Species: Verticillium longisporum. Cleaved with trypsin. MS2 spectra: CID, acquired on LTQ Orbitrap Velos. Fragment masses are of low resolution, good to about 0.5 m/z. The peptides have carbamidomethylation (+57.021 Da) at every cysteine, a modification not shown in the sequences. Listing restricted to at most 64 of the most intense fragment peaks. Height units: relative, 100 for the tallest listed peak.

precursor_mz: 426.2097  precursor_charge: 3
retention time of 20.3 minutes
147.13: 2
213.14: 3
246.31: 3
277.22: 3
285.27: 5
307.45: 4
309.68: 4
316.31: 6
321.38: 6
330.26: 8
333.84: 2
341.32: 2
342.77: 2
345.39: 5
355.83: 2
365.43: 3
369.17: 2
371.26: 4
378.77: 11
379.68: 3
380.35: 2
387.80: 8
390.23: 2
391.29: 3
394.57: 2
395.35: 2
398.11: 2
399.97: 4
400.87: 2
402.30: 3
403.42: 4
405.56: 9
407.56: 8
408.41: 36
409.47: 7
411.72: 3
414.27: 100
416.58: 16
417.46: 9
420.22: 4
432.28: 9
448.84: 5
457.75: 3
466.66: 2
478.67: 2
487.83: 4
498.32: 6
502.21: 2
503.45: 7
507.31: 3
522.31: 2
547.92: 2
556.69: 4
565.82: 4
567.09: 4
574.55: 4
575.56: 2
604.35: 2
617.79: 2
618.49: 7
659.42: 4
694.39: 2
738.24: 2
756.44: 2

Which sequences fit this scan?
1) FHTDGTDASVVK 0.98

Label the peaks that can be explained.
y2 = 246.31, y3 = 345.39, y4 = 432.28, y5 = 503.45, y6 = 618.49, b2 = 285.27, b6 = 659.42, b6++ = 330.26, b7++ = 387.80, b7-H2O = 756.44, b7-H2O++ = 378.77, b8-H2O++ = 414.27

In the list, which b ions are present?
b2, b6 and b7.

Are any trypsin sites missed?
No missed cleavages.

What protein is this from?
Meiotically up-regulated gene protein like (HYQ45_008287, A0A8I2ZNI9), residues 115 to 126 (other genes whose proteins hold it: 1).